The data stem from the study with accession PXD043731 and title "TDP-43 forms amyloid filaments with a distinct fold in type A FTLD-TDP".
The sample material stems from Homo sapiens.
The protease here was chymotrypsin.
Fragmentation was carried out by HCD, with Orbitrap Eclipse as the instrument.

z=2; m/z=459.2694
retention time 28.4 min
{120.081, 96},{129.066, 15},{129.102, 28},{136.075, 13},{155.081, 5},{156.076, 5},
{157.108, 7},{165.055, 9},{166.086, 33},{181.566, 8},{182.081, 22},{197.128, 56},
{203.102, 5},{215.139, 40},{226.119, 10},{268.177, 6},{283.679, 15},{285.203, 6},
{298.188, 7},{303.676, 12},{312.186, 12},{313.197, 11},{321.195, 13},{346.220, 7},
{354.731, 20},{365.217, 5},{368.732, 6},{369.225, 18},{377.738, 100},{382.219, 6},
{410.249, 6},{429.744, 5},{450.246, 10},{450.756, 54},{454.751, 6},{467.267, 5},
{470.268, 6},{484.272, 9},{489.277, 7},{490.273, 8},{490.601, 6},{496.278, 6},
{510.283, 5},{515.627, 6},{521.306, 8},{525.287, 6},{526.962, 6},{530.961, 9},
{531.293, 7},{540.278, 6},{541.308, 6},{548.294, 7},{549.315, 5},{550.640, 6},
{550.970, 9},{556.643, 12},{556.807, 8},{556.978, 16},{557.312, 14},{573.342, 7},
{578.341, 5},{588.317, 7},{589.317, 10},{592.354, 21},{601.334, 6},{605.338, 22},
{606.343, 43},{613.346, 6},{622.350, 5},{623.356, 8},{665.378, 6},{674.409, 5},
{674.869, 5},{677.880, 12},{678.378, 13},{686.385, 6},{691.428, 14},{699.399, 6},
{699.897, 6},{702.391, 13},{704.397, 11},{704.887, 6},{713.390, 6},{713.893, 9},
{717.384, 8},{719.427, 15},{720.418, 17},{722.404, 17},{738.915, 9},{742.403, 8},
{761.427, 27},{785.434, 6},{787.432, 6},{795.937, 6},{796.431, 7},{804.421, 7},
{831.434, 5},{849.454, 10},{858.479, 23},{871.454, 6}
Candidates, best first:
- RGVPRGLY - firm, 99%
Molecular formula: C41H68N14O10
Monoisotopic mass: 916.5243 Da
Mass error: -0.0 ppm
Cleavages seen: 7 of 7
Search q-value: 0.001
From protein: Dihydropyrimidinase-related protein 2 (DPYSL2, Q16555)
Position in protein: 492-499
Order not shown by the fragments: none
Fragment matches:
  450.756 parent-NH3++
  606.343 b6-NH3
  761.427 y7
  182.081 y1
  605.338 y5
  719.427 b7-NH3
  283.679 b5++
  136.075 Imm-Y
  312.186 b6++
  303.676 b6-NH3++
  704.397 y6
  313.197 b3
  490.273 y4-H2O
  588.317 y5-NH3
  410.249 b4
  285.203 a3
  368.732 b7++
  549.315 b5-NH3